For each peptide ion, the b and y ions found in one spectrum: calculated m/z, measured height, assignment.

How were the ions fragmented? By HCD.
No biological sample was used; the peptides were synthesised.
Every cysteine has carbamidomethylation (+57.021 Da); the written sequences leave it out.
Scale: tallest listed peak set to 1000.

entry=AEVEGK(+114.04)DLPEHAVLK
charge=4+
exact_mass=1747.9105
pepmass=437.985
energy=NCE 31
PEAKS
147.11   350 = y1
201.09   920 = b2
260.20   220 = y2
284.18   140 = y5(2+)
300.16   120 = b3
359.27   90 = y3
397.23   1000 = y7(2+)
421.91   140 = y10(3+)
429.20   100 = b4
430.30   200 = y4
440.91   70 = y11(3+)
453.77   190 = y8(2+)
511.29   150 = y9(2+)
516.95   70 = y13(3+)
534.94   90 = b14(3+)
567.36   300 = y5
632.36   240 = y10(2+)
660.87   320 = y11(2+)
696.40   180 = y6
725.39   160 = y12(2+)
793.46   760 = y7
906.54   100 = y8
1021.57   170 = y9

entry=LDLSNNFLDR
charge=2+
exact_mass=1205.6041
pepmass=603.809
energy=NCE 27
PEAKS
175.12   160 = y1
229.12   690 = b2
290.15   230 = y2
342.20   180 = b3
389.70   30 = y6(2+)
403.23   270 = y3
429.23   80 = b4
433.21   50 = y7(2+)
489.75   510 = y8(2+)
543.28   20 = b5
547.27   40 = y9(2+)
550.30   260 = y4
657.32   20 = b6
664.34   240 = y5
778.38   500 = y6
804.39   30 = b7
865.42   1000 = y7
978.50   430 = y8
1093.53   270 = y9

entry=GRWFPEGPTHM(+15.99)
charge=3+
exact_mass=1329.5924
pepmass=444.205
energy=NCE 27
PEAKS
166.05   70 = y1
214.13   50 = b2
251.11   140 = y4(2+)
274.14   10 = b4(2+)
279.62   110 = y5(2+)
303.11   120 = y2
322.67   210 = b5(2+)
387.19   60 = b6(2+)
392.67   170 = y7(2+)
400.21   70 = b3
404.16   90 = y3
415.70   50 = b7(2+)
501.21   200 = y4
547.28   1000 = b4
558.23   580 = y5
559.24   130 = y9(2+)
687.28   120 = y6
773.37   110 = b6
784.33   70 = y7
830.39   50 = b7

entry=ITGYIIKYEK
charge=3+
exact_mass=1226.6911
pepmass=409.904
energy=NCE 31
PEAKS
147.11   350 = y1
215.14   140 = b2
272.16   20 = b3
276.16   200 = y2
397.24   180 = y6(2+)
435.22   180 = b4
439.22   700 = y3
478.78   210 = y7(2+)
507.29   310 = y8(2+)
548.31   50 = b5
557.81   230 = y9(2+)
567.31   670 = y4
680.40   1000 = y5
793.48   660 = y6
956.55   150 = y7
1013.57   120 = y8

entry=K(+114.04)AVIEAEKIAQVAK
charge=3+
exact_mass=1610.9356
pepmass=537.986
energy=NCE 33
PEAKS
147.11   430 = y1
218.15   350 = y2
314.18   140 = b2
317.22   150 = y3
379.25   200 = y7(2+)
413.25   330 = b3
445.28   100 = y4
479.29   220 = y9(2+)
516.31   680 = y5
526.33   160 = b4
543.81   280 = y10(2+)
584.34   40 = b10(2+)
600.35   550 = y11(2+)
629.40   770 = y6
648.37   60 = b11(2+)
649.89   1000 = y12(2+)
655.38   190 = b5
685.41   810 = y13(2+)
726.41   140 = b6
757.49   300 = y7
855.46   150 = b7
886.54   180 = y8
957.57   230 = y9
983.55   100 = b8
1086.62   280 = y10
1199.70   90 = y11

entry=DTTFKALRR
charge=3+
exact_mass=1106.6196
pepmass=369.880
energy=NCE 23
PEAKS
175.12   30 = y1
217.08   100 = b2
258.17   20 = y4(2+)
322.22   70 = y5(2+)
395.76   290 = y6(2+)
446.28   1000 = y7(2+)
496.80   80 = y8(2+)

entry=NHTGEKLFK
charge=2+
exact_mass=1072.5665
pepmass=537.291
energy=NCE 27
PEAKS
147.11   220 = y1
252.11   1000 = b2
294.18   220 = y2
353.16   150 = b3
390.70   10 = b7(2+)
407.27   60 = y3
464.24   100 = b8(2+)
480.27   370 = y8(2+)
535.36   80 = y4
539.22   80 = b5
664.40   20 = y5
667.32   60 = b6
721.42   370 = y6
780.40   80 = b7
822.47   850 = y7
927.47   150 = b8

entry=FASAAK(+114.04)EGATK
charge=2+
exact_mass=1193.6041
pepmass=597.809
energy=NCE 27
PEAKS
147.11   100 = y1
219.11   430 = b2
248.16   110 = y2
306.14   180 = b3
376.22   110 = y4
377.18   40 = b4
409.72   120 = y7(2+)
445.24   100 = y8(2+)
448.22   60 = b5
488.76   840 = y9(2+)
505.26   200 = y5
524.28   290 = y10(2+)
690.36   90 = b6
747.40   340 = y6
818.44   590 = y7
876.42   30 = b8
889.47   370 = y8
947.46   80 = b9
976.51   1000 = y9
1047.54   110 = y10
1048.51   90 = b10

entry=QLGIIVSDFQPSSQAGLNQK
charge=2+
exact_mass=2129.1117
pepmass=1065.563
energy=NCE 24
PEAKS
147.11   20 = y1
242.15   90 = b2
275.17   40 = y2
299.17   120 = b3
389.21   150 = y3
412.26   240 = b4
502.30   20 = y4
525.34   200 = b5
559.32   140 = y5
624.41   170 = b6
630.36   120 = y6
711.44   40 = b7
753.86   10 = y14(2+)
758.42   30 = y7
803.40   20 = y15(2+)
826.47   50 = b8
845.45   60 = y8
859.94   40 = y16(2+)
932.48   40 = y9
944.99   30 = y18(2+)
973.54   70 = b9
1029.53   1000 = y10
1101.59   210 = b10
1157.59   150 = y11
1304.66   130 = y12
1419.69   120 = y13
1500.77   20 = b14
1506.72   390 = y14
1571.81   20 = b15
1605.79   230 = y15
1718.87   140 = y16
1741.91   20 = b17
1831.95   10 = y17
1888.98   20 = y18

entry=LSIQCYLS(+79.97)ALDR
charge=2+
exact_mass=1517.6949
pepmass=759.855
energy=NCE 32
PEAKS
175.12   1000 = y1
201.12   910 = b2
290.15   420 = y2
403.23   220 = y3
442.27   220 = b4
474.27   350 = y4
641.27   480 = y5
917.41   330 = y7
1077.44   310 = y8

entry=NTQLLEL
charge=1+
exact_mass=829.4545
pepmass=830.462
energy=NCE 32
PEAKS
216.10   190 = b2
261.14   60 = y2
344.16   1000 = b3
457.24   900 = b4
570.32   130 = b5
699.37   60 = b6